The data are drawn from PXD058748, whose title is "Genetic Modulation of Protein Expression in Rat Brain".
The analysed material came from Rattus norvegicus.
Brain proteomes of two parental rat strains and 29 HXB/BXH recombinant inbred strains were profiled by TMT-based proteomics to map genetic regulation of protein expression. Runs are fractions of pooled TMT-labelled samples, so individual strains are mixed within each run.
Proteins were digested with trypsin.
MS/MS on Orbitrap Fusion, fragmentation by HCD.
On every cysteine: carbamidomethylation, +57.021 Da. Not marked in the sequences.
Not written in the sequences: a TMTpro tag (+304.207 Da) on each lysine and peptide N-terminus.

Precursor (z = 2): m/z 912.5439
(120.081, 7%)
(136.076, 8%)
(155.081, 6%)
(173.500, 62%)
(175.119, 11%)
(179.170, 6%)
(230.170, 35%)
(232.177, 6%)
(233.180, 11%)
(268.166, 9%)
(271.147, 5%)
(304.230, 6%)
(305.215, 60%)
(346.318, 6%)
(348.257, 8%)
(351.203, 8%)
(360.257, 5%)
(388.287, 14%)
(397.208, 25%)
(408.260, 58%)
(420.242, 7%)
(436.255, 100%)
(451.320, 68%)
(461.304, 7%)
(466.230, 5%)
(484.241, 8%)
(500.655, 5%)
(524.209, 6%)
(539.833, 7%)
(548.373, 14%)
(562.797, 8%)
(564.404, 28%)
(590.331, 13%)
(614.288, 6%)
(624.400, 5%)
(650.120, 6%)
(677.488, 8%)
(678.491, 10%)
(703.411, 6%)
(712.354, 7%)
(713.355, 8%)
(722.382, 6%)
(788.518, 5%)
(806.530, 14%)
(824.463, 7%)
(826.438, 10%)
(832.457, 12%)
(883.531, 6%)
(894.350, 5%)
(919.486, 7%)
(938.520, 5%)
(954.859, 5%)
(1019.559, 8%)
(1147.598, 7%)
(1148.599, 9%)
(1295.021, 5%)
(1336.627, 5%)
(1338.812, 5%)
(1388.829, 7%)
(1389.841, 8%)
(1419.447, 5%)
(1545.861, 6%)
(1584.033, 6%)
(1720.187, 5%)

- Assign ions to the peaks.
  [(268.166, "internal PGL"), (305.215, "intact tag"), (397.208, "internal PGLE"), (408.260, "a1"), (436.255, "b1"), (451.320, "y1"), (484.241, "internal PGLES"), (564.404, "y2"), (590.331, "b3"), (677.488, "y3"), (703.411, "b4"), (788.518, "y4-H2O"), (806.530, "y4"), (832.457, "b5"), (919.486, "b6"), (1147.598, "b8"), (1148.599, "b8 iso1"), (1388.829, "y10"), (1389.841, "y10 iso1")]

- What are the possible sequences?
  MPGLESVEILK
How sure: 0.99

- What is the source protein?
  Pyruvate dehydrogenase phosphatase regulatory subunit, mitochondrial (Pdpr, A0A8I5ZQQ3), residues 392 to 402.

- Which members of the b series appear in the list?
  b1, b3, b4, b5, b6 and b8.

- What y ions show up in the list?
  y1, y2, y3, y4 and y10.

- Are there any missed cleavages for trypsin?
  No missed cleavages.